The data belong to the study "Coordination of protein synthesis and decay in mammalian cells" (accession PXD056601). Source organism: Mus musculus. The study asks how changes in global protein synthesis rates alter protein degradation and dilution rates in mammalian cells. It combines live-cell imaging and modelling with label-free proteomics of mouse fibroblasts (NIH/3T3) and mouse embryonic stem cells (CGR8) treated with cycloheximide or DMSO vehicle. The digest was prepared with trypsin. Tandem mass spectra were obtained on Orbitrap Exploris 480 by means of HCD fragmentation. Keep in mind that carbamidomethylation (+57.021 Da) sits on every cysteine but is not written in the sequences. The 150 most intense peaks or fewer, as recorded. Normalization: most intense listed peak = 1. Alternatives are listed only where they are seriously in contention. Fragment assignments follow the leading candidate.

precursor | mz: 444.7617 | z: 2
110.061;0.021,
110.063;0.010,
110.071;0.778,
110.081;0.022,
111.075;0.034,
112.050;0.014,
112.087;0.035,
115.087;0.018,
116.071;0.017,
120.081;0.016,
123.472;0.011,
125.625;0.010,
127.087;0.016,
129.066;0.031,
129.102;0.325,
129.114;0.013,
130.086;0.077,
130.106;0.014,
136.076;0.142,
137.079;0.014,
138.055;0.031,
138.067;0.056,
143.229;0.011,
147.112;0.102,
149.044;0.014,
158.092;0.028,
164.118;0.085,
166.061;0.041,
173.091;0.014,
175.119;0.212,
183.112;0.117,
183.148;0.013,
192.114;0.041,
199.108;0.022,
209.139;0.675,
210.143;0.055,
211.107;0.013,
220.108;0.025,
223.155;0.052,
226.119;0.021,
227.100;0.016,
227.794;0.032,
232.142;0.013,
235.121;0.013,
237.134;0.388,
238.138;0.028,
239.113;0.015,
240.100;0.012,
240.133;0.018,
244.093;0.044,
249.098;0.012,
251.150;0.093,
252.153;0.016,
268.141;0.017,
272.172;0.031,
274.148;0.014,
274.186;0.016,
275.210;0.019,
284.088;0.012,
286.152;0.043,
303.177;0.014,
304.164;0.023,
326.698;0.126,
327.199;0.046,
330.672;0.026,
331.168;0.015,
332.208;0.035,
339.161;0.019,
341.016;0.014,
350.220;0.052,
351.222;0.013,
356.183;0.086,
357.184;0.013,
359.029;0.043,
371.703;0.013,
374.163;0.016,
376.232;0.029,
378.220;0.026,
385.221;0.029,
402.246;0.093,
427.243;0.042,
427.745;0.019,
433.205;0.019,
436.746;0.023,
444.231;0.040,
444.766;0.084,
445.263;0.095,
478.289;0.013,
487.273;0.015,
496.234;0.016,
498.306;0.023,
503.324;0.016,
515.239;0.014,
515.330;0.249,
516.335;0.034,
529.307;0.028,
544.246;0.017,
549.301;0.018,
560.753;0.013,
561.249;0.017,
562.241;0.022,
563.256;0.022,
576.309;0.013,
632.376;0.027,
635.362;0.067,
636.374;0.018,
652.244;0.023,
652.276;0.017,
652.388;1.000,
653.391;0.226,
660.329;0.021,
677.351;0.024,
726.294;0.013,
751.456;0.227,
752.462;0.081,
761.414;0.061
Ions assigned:
  175.119 y1
  303.177 y2
  402.246 y3
  515.330 y4
  652.388 y5
  326.698 y5++
  751.456 y6
  376.232 y6++
  237.134 b2
  487.273 b4
  158.092 y1-NH3
  286.152 y2-NH3
  385.221 y3-NH3
  498.306 y4-NH3
  635.362 y5-NH3
  356.183 b3-H2O
  209.139 a2
  223.155 HL-CO internal
  251.150 HL internal
  350.220 VHL internal
  110.071 H immonium
  112.087 R-NH3 immonium
  129.114 R immonium
  111.075 H immonium isotope
  210.143 a2 isotope
  238.138 b2 isotope
  252.153 HL internal isotope
  327.199 y5++ isotope
  351.222 VHL internal isotope
  357.184 b3-H2O isotope
  516.335 y4 isotope
  653.391 y5 isotope
  752.462 y6 isotope
Ranking:
1. HVHLVQR - 99%
Modified residues: none | Matched intensity: 65% | Bonds covered: 6 of 6 | Taxon: Mus musculus | Measured neutral mass: 887.509 Da